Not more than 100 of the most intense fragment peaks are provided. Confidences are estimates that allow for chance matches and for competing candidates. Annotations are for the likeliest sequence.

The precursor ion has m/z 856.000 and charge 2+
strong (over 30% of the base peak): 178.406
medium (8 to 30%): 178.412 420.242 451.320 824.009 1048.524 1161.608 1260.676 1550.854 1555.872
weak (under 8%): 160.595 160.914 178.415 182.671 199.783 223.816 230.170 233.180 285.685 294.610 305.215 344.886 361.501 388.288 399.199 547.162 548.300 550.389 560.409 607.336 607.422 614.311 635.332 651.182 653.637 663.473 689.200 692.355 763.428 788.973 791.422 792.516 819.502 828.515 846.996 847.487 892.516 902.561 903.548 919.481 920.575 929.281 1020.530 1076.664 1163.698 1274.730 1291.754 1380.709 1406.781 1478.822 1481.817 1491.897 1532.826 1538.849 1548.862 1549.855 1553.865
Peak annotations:
- 451.320: y1 +K(+304.21)
- 550.389: y2 +V
- 663.473: y3 +L
- 792.516: y4 +E
- 920.575: y5 +Q
- 1076.664: y7 +GV
- 1163.698: y8 +S
- 1291.754: y9 +Q
- 420.242: b1 +(+304.21)-D
- 548.300: b2 +Q
- 635.332: b3 +S
- 692.355: b4 +G
- 791.422: b5 +V
- 919.481: b6 +Q
- 1048.524: b7 +E
- 1161.608: b8 +L
- 1260.676: b9 +V
- 902.561: y5-H2O
- 903.548: y5-NH3
- 1274.730: y9-NH3
- 607.336: a3
- 763.428: a5
- 1020.530: a7
- 846.996: precursor-H2O++
- 847.487: precursor-NH3++
- 305.215: cleaved tag
Match: (+304.21)-DQSGVQELVK(+304.21) (high)
Chemical formula: C62[13C]14H129N15[15N]4O24
Calculated monoisotopic mass: 1709.9809 Da
Explained intensity: 40%
Bonds covered: 9 of 9
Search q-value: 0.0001
From protein: Armadillo repeat-containing protein 6 (ARMC6, Q6NXE6)
Organism: Homo sapiens
Neutral mass: 1709.985 Da

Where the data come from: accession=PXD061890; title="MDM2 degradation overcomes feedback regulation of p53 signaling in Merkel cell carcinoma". Sample: Homo sapiens. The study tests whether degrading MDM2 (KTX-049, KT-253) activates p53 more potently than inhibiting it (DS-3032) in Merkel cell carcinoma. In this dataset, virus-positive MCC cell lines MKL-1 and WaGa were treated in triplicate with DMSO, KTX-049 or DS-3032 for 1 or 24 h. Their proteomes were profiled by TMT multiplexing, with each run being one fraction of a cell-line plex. The proteins had been digested by trypsin. Fragmentation: HCD; instrument: Orbitrap Fusion Lumos.